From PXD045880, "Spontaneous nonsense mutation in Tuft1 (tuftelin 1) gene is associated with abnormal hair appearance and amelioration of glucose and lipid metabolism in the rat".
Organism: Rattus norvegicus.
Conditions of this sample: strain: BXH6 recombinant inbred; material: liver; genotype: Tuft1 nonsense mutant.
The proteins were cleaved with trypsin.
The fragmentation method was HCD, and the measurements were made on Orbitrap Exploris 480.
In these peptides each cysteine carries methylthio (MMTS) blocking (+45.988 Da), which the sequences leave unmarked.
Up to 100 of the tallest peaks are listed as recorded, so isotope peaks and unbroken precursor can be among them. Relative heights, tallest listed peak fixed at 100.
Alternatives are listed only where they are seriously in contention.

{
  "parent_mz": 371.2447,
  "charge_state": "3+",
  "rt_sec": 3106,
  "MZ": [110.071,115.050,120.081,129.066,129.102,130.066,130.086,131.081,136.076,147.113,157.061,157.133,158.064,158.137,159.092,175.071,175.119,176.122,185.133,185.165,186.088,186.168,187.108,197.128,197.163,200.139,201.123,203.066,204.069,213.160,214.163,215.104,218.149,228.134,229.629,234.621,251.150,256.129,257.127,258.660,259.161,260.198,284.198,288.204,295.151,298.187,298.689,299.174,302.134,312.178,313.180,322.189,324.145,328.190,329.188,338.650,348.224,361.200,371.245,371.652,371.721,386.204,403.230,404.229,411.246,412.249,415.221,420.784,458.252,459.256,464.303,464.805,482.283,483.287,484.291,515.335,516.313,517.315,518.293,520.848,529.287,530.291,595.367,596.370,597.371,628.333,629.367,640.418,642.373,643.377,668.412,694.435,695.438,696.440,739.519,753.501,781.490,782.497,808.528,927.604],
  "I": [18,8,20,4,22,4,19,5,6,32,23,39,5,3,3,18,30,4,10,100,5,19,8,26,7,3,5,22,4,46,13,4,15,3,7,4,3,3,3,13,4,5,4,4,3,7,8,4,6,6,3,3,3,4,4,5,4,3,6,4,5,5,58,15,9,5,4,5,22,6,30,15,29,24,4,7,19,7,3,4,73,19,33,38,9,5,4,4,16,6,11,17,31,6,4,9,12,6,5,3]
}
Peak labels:
129.102 → y1-H2O
130.086 → y1-NH3
147.113 → y1
157.133 → a2
158.137 → a2 iso1
185.133 → b2
260.198 → y2
371.245 → prec^3+
420.784 → y7^2+
464.303 → y8^2+
464.805 → y8^2+ iso1
520.848 → y9^2+
739.519 → y6
927.604 → y8
Proposed peptides: {"ALSTLRPLLK": "probable"}
Mass error: -0.2 ppm
Share of listed intensity explained: 16%
Bonds covered: 6 of 9
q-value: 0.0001
Species: Rattus norvegicus
Observed mass: 1110.712 Da
Order not fixed by the main ion series: L5-L8
Likely co-fragmented peptide: SDVIVLAVHR (3+, m/z 370.22): y1 175.119, b2 203.066, b3 302.134, y2 312.178, y3 411.246, b4 415.221, y4 482.283, y5 595.367, y6 694.435